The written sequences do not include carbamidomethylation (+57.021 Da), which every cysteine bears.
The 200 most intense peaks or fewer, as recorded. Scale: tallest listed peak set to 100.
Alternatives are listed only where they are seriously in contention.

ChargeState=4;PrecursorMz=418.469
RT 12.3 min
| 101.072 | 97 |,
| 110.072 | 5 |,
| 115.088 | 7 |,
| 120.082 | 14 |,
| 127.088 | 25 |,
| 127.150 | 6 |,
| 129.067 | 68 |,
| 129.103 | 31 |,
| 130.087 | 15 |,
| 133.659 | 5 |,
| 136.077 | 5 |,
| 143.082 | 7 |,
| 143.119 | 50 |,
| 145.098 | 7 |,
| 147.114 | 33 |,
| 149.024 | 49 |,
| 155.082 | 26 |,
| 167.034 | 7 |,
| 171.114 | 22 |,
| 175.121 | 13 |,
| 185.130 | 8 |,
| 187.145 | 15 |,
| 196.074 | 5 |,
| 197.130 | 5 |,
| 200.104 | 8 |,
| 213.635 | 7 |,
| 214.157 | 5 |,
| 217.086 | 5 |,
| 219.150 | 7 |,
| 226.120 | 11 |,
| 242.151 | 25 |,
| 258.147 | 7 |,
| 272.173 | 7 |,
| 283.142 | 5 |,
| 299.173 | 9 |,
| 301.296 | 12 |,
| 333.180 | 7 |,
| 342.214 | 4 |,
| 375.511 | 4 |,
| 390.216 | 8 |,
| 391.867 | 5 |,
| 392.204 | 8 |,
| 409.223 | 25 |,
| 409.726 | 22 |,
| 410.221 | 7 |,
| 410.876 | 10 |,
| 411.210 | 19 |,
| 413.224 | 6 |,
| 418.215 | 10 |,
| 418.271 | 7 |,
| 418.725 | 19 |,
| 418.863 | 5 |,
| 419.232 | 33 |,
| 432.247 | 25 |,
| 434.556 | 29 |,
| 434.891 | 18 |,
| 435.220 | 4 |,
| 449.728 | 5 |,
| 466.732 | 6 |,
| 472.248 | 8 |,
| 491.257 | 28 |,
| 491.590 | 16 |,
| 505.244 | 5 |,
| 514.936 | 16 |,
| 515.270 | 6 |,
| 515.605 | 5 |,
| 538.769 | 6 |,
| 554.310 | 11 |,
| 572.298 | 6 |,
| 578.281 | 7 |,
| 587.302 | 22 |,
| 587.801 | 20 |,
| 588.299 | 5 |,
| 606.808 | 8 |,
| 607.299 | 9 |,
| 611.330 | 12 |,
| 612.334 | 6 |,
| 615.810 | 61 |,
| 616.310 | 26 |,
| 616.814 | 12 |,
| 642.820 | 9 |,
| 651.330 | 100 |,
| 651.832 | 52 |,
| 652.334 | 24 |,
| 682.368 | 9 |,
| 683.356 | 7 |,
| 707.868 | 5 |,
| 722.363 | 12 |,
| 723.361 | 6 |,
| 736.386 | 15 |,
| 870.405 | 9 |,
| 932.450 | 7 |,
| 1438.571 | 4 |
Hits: {"GAAGIAGP(+15.99)KGDRGDVGEK": "moderate, 65%"}
Measured neutral mass: 1669.847 Da
Marked peaks:
- y13++, 651.330
- a2, 101.072
- b2, 129.067
- y12++, 615.810
- y13++ isotope, 651.832
- internal-GI-CO, 143.119
- y1, 147.114
- y1-H2O, 129.103
- y13+++, 434.556
- y15+++, 491.257
- y12++ isotope, 616.310
- y4, 432.247
- internal-P(+15.99)K, 242.151
- y13++ 2nd isotope, 652.334
- internal-GI, 171.114
- y11++, 587.302
- y11++ isotope, 587.801
- y13+++ isotope, 434.891
- y15+++ isotope, 491.590
- y16+++, 514.936
- y1-NH3, 130.087
- y15++, 736.386
- y12++ 2nd isotope, 616.814
- y12+++, 410.876
- y13-NH3++, 642.820
- internal-GP(+15.99)K, 299.173
- y12-NH3++, 607.299
- y12-H2O++, 606.808
- b3, 200.104
- y14+++, 472.248
- internal-IA, 185.130
- internal-AA, 143.082
- y9, 932.450
- internal-AA-CO, 115.088
- y3, 333.180
- y2-H2O, 258.147
- y9++, 466.732
- y16+++ isotope, 515.270
- y16+++ 2nd isotope, 515.605
- y14++, 707.868
- y11+++, 391.867
- y11++ 2nd isotope, 588.299
- internal-P(+15.99)K-CO, 214.157

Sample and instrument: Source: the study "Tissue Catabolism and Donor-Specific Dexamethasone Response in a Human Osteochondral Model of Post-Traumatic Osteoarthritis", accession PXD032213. Organism of origin: Homo sapiens. Recorded for this sample: material: explant culture medium; clinical group: normal (Collins grade 0-1); treatment: no treatment; time: pooled medium days 3-21; medium: low-glucose phenol red-free DMEM. Peptides were produced with trypsin as the protease. Spectra were recorded on Q Exactive HF-X using HCD fragmentation.